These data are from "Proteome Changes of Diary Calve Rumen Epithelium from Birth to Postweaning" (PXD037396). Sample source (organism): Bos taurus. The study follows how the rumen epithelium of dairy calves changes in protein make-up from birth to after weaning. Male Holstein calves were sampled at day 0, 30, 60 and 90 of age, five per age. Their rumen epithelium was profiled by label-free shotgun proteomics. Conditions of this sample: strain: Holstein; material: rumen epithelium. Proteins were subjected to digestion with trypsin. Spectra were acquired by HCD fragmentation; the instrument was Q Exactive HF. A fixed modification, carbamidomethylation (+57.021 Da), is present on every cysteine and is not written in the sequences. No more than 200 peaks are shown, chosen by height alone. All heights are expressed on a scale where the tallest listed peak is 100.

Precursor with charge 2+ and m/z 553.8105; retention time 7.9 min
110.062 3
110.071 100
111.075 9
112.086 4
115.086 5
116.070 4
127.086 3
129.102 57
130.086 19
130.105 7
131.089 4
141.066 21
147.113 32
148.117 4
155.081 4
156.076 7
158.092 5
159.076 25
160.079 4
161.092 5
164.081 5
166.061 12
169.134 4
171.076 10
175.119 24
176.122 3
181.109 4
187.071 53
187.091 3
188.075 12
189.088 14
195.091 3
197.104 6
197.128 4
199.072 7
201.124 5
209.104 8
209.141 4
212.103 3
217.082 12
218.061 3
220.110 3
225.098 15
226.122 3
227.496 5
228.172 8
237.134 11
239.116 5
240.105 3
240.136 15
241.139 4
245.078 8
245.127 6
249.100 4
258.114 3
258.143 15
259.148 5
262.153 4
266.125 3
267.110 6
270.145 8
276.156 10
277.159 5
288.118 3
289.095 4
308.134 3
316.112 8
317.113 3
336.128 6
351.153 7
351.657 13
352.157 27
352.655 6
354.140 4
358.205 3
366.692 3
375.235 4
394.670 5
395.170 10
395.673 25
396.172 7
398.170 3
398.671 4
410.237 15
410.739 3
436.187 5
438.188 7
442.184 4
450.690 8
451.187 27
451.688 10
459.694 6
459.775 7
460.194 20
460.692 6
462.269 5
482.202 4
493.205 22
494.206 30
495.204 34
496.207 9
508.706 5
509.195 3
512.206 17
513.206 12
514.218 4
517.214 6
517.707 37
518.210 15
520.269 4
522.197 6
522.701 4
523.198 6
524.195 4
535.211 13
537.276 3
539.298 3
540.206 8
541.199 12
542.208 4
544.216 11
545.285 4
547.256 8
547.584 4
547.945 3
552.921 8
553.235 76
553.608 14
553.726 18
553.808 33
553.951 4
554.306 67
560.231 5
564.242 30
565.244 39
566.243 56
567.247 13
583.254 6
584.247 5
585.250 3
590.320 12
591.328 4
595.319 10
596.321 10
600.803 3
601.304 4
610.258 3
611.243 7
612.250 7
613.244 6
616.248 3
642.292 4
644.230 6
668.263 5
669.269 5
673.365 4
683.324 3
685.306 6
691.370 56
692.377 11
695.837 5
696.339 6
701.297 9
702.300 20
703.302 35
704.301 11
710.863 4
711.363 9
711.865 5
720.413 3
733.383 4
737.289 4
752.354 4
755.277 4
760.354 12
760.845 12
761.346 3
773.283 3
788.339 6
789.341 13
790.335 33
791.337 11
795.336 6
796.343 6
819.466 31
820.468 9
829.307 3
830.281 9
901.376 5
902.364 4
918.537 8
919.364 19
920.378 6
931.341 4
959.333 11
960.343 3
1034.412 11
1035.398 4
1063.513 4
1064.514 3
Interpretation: STVKTQSISR
Probability correct: 0.90
PTMs: none | Calculated mass: 1105.6091 Da | Explained intensity: 14% | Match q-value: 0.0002 | Order taken from the database: S1-T2
Ion assignments: 175.119: y1; 262.153: y2; 375.235: y3; 462.269: y4; 590.320: y5; 691.370: y6; 819.466: y7; 410.237: y7 2+; 918.537: y8; 459.775: y8 2+; 189.088: b2; 366.692: b7 2+; 158.092: y1-NH3; 245.127: y2-NH3; 358.205: y3-NH3; 673.365: y6-H2O; 171.076: b2-H2O; 270.145: b3-H2O; 161.092: a2; 553.808: precursor 2+; 112.086: R-NH3 immonium; 176.122: y1 iso1; 410.739: y7 2+ iso1; 591.328: y5 iso1; 692.377: y6 iso1; 820.468: y7 iso1